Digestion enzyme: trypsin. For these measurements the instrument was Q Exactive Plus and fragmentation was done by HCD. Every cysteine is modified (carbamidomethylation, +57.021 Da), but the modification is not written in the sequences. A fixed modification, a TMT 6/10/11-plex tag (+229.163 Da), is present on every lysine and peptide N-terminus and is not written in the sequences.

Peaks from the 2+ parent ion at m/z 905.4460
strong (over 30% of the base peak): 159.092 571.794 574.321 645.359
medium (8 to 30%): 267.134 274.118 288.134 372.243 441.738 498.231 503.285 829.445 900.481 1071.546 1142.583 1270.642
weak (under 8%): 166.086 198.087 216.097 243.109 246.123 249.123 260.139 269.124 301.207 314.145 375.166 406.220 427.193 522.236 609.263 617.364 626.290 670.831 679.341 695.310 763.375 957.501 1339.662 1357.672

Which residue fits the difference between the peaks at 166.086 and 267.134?
The residue matching the gap of 101.048 is threonine (T), residue mass 101.048.

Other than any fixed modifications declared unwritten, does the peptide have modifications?
None.

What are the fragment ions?
166.086	y1
267.134	y2
301.207	b1
372.243	b2
503.285	b3
574.321	b4
645.359	b5
829.445	b7
900.481	b8
957.501	b9
1071.546	b10
1142.583	b11
1270.642	b12
1357.672	b13
249.123	y2-H2O
522.236	y4-H2O
1339.662	b13-H2O
617.364	a5
198.087	int. QS-H2O
216.097	int. QS
243.109	int. AGN
246.123	int. SW-CO
260.139	int. WT-CO
274.118	int. SW
288.134	int. WT
314.145	int. NAQ
375.166	int. SWT
427.193	int. PSAGN
498.231	int. PSAGNA
159.092	imm. W

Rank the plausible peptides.
AAMAAPSAGNAQSWTF (99%)

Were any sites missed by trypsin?
It has none.

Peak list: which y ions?
y1 and y2.

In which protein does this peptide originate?
Nitroreductase family protein (E8L03_03980, A0ABX6NC07), residues 32 to 47 (shared; other genes: 1).